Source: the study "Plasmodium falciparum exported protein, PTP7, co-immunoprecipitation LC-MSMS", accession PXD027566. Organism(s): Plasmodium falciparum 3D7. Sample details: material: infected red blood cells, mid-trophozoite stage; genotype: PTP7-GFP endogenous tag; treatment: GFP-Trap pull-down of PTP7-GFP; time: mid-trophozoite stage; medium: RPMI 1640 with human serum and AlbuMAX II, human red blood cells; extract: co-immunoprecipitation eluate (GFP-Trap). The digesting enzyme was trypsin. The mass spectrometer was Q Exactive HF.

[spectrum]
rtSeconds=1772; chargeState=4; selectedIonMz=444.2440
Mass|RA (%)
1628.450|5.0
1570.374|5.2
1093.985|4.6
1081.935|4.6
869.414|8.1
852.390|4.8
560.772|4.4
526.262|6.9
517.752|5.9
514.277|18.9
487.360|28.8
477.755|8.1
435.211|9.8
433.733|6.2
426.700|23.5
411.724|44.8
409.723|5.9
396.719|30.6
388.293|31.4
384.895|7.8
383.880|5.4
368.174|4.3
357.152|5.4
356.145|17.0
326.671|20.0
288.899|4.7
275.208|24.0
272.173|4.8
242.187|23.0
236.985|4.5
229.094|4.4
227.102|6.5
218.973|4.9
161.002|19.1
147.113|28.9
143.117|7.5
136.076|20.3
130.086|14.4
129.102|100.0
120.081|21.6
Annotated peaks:
120.081 imm. F
129.102 y1-H2O
130.086 y1-NH3
147.113 y1
275.208 y2
356.145 internal PEE
388.293 y3
426.700 b7-NH3^2
435.211 b7^2
487.360 y4
514.277 b4
526.262 b9-H2O^2
852.390 b7-NH3
869.414 b7
Matches:
1. KTFHPEEISSMVLKK (fairly confident, 90%)
Chemical formula: C80H132N20O23S
Calculated monoisotopic mass: 1772.9495 Da
Mass error: -1.5 ppm
Explained intensity: 56%
Bond coverage: 6 of 14
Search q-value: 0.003
Organism: Plasmodium falciparum
Neutral mass: 1772.947 Da
Order taken from the database: K1-H4, P5-E7, I8-M11